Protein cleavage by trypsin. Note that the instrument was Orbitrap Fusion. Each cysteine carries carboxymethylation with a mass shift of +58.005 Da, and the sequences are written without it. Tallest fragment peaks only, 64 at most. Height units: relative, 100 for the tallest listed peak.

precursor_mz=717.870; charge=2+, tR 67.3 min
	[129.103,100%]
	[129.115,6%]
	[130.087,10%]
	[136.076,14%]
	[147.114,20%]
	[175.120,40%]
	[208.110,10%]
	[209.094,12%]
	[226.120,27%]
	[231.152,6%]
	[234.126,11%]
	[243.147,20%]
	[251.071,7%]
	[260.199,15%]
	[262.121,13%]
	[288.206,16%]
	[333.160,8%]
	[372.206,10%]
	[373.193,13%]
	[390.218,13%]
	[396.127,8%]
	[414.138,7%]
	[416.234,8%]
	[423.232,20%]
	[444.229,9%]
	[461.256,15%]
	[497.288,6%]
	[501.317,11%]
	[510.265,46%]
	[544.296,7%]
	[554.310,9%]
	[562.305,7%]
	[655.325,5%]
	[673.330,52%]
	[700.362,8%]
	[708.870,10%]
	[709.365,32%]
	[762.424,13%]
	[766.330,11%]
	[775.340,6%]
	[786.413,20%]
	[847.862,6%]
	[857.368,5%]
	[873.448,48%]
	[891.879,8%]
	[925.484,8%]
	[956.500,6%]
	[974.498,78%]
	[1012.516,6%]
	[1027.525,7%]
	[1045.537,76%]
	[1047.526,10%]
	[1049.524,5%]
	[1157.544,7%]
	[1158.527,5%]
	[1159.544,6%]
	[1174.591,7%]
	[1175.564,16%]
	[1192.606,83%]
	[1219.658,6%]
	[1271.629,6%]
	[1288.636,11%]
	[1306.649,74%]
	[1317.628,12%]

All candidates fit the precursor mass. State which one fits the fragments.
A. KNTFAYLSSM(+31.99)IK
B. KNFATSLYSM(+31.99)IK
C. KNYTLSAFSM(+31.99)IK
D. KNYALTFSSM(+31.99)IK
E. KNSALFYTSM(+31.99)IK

B, peptide KNFATSLYSM(+31.99)IK.

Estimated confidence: 90%
Peak identities: 129.103: y(1)-18 | 130.087: y(1)-17 | 136.076: immonium Y | 147.114: y(1) | 226.120: b(2)-17 | 234.126: internal-NF-28 | 243.147: b(2) | 251.071: internal-SM(+31.99) | 260.199: y(2) | 262.121: internal-NF | 333.160: internal-NFA | 372.206: b(3)-18 | 373.193: b(3)-17 | 390.218: b(3) | 396.127: internal-YSM(+31.99)-18 | 414.138: internal-YSM(+31.99) | 423.232: y(3) | 444.229: b(4)-17 | 461.256: b(4) | 510.265: y(4) | 544.296: b(5)-18 | 562.305: b(5) | 655.325: y(5)-18 | 673.330: y(5) | 708.870: precursor-18^2 | 709.365: precursor-17^2 | 762.424: b(7) | 786.413: y(6) | 873.448: y(7) | 925.484: b(8) | 974.498: y(8) | 1012.516: b(9) | 1027.525: y(9)-18 | 1045.537: y(9) | 1157.544: b(10)-18 | 1158.527: b(10)-17 | 1174.591: y(10)-18 | 1192.606: y(10) | 1288.636: b(11) | 1306.649: y(11)